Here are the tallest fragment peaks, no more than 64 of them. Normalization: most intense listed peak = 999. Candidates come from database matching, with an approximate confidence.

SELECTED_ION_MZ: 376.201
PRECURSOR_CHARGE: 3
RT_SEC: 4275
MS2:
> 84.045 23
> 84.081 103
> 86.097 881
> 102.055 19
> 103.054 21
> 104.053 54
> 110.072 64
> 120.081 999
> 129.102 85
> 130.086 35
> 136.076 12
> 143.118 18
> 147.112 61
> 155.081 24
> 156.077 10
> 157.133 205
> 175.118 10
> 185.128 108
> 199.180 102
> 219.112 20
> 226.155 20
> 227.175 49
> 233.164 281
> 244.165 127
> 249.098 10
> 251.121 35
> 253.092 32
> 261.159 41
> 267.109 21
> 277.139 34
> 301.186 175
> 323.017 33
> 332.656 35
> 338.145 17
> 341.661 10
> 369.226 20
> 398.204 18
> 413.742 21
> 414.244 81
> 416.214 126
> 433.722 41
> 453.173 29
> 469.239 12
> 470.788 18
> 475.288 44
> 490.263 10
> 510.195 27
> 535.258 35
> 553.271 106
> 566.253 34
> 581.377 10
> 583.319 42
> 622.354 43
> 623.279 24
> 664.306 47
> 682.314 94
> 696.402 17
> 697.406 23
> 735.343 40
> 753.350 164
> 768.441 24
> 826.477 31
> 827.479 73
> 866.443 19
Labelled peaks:
mz,ion
147.112,y1+ +K
244.165,y2+ +P
301.186,y3+ +G
416.214,y4+ +N[Deamidated]
553.271,y5+ +H
277.139,y5++
682.314,y6+ +E
341.661,y6++
753.350,y7+ +A
866.443,y8+ +L
433.722,y8++
490.263,y9++ +L
261.159,b2+ +FL
129.102,y1-H2O+
130.086,y1-NH3+
226.155,y2-H2O+
398.204,y4-H2O+
664.306,y6-H2O+
332.656,y6-H2O++
735.343,y7-H2O+
233.164,a2+
155.081,internal GP
157.133,internal LA-CO
185.128,internal LA
199.180,internal LL-CO
227.175,internal LL
249.098,internal EH-H2O
253.092,internal HN[Deamidated]
267.109,internal EH
338.145,internal AEH
453.173,internal AEHN[Deamidated]
84.045,imm E-H2O
84.081,imm K-NH3
86.097,imm L/I
102.055,imm E
110.072,imm H
120.081,imm F
Call: FLLAEHN[Deamidated]GPK
Est. probability: 99%
Cleavages seen: 9 of 9
Source protein: Arrestin-related trafficking adapter 6 (ALY1, P36117)
Position in protein: 415-424
Species: Saccharomyces cerevisiae
Order taken from the database: none

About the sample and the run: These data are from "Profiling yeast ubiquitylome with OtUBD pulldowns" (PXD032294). The sample material stems from Saccharomyces cerevisiae. Recorded for this sample: material: whole cell lysate, affinity pulldown eluate; medium: YPD; time: mid-exponential phase. Proteins were digested with trypsin. Tandem mass spectra were obtained on Q Exactive.